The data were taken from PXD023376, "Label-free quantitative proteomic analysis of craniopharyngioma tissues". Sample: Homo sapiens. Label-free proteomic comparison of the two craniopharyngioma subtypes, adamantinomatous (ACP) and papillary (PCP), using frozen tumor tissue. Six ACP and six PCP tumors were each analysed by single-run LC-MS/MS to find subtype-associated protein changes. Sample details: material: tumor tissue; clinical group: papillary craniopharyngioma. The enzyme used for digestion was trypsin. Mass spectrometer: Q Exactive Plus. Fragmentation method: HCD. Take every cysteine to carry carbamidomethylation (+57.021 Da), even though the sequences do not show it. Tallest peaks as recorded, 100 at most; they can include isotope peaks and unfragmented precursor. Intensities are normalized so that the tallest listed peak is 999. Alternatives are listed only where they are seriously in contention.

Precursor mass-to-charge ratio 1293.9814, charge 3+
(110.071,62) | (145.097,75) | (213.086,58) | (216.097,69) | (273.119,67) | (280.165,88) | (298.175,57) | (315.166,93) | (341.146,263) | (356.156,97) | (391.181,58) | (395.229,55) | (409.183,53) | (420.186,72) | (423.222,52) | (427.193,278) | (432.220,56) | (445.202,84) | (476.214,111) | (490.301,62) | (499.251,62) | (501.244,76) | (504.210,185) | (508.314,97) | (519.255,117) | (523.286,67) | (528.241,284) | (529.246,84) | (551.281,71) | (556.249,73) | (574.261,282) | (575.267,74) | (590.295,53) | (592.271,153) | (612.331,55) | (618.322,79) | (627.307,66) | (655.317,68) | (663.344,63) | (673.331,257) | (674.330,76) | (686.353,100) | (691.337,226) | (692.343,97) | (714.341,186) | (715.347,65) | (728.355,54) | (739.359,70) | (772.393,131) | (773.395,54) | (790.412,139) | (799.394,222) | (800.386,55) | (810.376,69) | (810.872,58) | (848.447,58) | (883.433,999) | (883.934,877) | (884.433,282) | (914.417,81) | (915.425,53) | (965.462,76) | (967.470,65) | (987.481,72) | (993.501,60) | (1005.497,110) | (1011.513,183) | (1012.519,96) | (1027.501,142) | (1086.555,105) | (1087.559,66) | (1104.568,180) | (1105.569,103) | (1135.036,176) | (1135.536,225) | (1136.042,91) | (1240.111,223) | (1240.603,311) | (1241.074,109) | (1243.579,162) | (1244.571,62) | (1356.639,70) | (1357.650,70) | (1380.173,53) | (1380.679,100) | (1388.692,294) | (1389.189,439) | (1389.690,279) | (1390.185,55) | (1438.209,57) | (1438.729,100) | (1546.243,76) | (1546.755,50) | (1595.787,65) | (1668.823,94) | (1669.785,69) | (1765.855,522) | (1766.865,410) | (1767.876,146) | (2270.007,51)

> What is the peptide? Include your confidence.
TASGGAFVVSQVPSLPLPDQYPPSQITDLDATVHEDK
P(correct): 0.99

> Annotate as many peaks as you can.
- y3, 391.18
- y4, 528.24
- y5, 627.31
- y6, 728.36
- y7, 799.39
- y8, 914.42
- y9, 1027.50
- y11, 1243.58
- y15, 1668.82
- y16, 1765.86
- y16(2+), 883.43
- y20(2+), 1135.04
- y22(2+), 1240.11
- y25(2+), 1388.69
- y26(2+), 1438.21
- b6, 445.20
- b7, 592.27
- b8, 691.34
- b9, 790.41
- b11, 1005.50
- b12, 1104.57
- y25-NH3(2+), 1380.17
- b5-H2O, 356.16
- b6-H2O, 427.19
- b7-H2O, 574.26
- b8-H2O, 673.33
- b9-H2O, 772.39
- b11-H2O, 987.48
- b12-H2O, 1086.56
- a2, 145.10
- a8, 663.34
- PD internal, 213.09
- SQ internal, 216.10
- ASGG internal, 273.12
- PSL-H2O internal, 280.17
- PSL internal, 298.18
- VSQ internal, 315.17
- PDQ internal, 341.15
- PSLP internal, 395.23
- PLPD internal, 423.22
- PDQY internal, 504.21
- PSLPL internal, 508.31
- PPSQI internal, 523.29
- PLPDQ internal, 551.28
- PLPDQY internal, 714.34
- imm H, 110.07
- y4 13C, 529.25
- b7-H2O 13C, 575.27
- b8-H2O 13C, 674.33
- b8 13C, 692.34
- PLPDQY internal 13C, 715.35
- b9-H2O 13C, 773.40
- y16(2+) 13C, 883.93
- y16(2+) 13C2, 884.43
- y8 13C, 915.43
- b12-H2O 13C, 1087.56
- b12 13C, 1105.57
- y20(2+) 13C, 1135.54
- y20(2+) 13C2, 1136.04
- y22(2+) 13C, 1240.60
- y25-NH3(2+) 13C, 1380.68
- y25(2+) 13C, 1389.19
- y25(2+) 13C2, 1389.69
- y25(2+) 13C3, 1390.19
- y16 13C, 1766.87
- y16 13C2, 1767.88

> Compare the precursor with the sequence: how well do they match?
The calculated m/z comes out at 1293.9811, for an error of +0.2 ppm.

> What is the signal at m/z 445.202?
m/z 445.202 is labelled b6, which refers to the first 6 residues (TASGGA), charge 1+.

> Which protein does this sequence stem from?
Calcium-activated chloride channel regulator 4 (CLCA4, Q14CN2), residues 733 to 769.